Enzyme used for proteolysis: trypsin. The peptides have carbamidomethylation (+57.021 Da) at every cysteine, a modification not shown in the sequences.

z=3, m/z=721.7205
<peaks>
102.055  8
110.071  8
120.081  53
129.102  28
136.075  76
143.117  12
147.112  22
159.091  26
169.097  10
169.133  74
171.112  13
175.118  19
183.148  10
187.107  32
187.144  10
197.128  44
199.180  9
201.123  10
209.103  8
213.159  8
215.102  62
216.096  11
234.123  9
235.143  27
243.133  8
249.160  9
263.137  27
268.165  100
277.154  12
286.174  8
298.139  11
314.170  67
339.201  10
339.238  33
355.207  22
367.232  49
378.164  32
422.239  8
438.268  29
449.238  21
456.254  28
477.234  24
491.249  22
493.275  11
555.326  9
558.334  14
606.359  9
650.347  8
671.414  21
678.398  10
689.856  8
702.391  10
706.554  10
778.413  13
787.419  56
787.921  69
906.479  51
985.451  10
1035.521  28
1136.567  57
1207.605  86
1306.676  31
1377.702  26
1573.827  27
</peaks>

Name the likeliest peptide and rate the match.
VDVYIPVAVATEGFFVTHAK (secure)

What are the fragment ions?
immonium E = 102.055, immonium H = 110.071, immonium F = 120.081, y1-H2O = 129.102, immonium Y = 136.075, internal VA-CO = 143.117, y1 = 147.112, internal PV-CO = 169.133, internal VA = 171.112, a2 = 187.107, internal PV = 197.128, y2-NH3 = 201.123, internal HA = 209.103, b2 = 215.102, internal VY-CO = 235.143, internal YI-CO = 249.160, internal VY = 263.137, internal PVA = 268.165, internal YI = 277.154, a3 = 286.174, b3 = 314.170, y3 = 355.207, internal PVAV = 367.232, internal DVY = 378.164, internal PVAVA = 438.268, a4 = 449.238, y4 = 456.254, b4 = 477.234, internal DVYI = 491.249, y5 = 555.326, y6 = 702.391, y15-H2O++ = 778.413, y15++ = 787.419, y15++ iso1 = 787.921, y8 = 906.479, y9 = 1035.521, y10 = 1136.567, y11 = 1207.605, y12 = 1306.676, y13 = 1377.702, y15 = 1573.827

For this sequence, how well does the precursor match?
The computed m/z is 721.7210; the error is therefore -0.7 ppm.

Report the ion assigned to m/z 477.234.
m/z: 477.234 | Ion: b4 | Description: the first 4 residues (VDVY), charge 1+

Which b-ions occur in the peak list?
b2, b3 and b4.

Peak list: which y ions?
y1, y3, y4, y5, y6, y8, y9, y10, y11, y12, y13 and y15.